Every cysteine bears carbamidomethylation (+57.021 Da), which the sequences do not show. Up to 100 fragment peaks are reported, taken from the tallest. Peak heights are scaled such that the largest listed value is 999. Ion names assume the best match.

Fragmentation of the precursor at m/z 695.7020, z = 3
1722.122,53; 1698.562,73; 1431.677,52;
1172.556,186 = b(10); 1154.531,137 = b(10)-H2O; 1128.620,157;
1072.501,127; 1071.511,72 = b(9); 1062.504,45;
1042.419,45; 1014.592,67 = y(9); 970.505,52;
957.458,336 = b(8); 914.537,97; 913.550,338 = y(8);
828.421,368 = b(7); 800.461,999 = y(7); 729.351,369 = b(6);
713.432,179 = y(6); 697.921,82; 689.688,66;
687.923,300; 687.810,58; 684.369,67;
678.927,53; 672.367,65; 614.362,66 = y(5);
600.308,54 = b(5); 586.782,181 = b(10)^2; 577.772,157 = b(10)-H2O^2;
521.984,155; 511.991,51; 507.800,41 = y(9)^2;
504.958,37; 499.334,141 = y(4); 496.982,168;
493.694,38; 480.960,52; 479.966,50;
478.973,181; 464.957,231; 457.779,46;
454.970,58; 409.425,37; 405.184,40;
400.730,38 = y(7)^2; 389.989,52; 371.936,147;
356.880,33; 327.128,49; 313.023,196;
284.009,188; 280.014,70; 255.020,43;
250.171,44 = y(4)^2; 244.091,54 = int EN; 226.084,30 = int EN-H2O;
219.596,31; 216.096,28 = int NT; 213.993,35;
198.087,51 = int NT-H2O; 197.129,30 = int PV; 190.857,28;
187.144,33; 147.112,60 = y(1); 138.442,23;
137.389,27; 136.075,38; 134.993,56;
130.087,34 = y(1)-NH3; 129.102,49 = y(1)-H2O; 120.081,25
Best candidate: RNLSEEVENTISVDRPVK - confident
PTMs: none
Chemical formula: C87H149N27O32
Precursor mass error: -1.0 ppm
Matched intensity: 53%
Organism: Homo sapiens
Order not shown by the fragments: R1-E5, R15-V17

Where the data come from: The sample comes from Homo sapiens. Digestion protease: trypsin. Fragmentation was done with HCD.